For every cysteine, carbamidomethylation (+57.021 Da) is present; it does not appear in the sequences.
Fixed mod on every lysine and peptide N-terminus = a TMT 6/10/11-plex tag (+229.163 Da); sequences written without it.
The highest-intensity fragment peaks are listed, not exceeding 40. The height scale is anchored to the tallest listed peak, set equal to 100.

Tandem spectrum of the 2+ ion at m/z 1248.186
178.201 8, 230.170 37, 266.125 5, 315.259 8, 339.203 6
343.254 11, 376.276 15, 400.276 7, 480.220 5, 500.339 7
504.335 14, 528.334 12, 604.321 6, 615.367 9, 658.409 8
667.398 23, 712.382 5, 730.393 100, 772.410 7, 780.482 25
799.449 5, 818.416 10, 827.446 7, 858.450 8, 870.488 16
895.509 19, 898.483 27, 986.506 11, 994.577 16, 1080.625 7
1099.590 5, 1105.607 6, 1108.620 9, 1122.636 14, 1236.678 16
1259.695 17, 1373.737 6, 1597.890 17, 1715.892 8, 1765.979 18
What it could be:
  LGQSDPAPLQHQVDIYQK [high]
Modifications: only the fixed ones | Calculated monoisotopic mass: 2494.3586 Da | Bond coverage: 16 of 17 | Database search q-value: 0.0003 | Observed mass: 2494.357 Da | Order taken from the database: P8-L9
Fragment matches: intact tag at 230.17; internal-QH at 266.13; a1 at 315.26; internal-PLQ at 339.20; b1 at 343.25; y1 at 376.28; b2 at 400.28; internal-HQVD at 480.22; a3 at 500.34; y2 at 504.34; b3 at 528.33; internal-PLQHQ at 604.32; b4 at 615.37; y3 at 667.40; b5-H2O at 712.38; b5 at 730.39; y4 at 780.48; y11(2+) at 799.45; b6 at 827.45; b14(2+) at 858.45; a7 at 870.49; y5 at 895.51; b7 at 898.48; y6 at 994.58; a9 at 1080.63; y7-NH3 at 1105.61; b9 at 1108.62; y7 at 1122.64; b10 at 1236.68; y8 at 1259.70; b11 at 1373.74; y11 at 1597.89; b14 at 1715.89; y13 at 1765.98

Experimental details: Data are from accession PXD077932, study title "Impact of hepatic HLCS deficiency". Species sampled: Mus musculus. Recorded for this sample: run type: fraction series; material: liver; genotype: Hlcs floxed; time: 24 h fasted; tmt mix: eGFP-injected control and iCre-injected Hlcs liver knockout; fraction: 3. enzyme=trypsin. Setup: Orbitrap Fusion Lumos, HCD.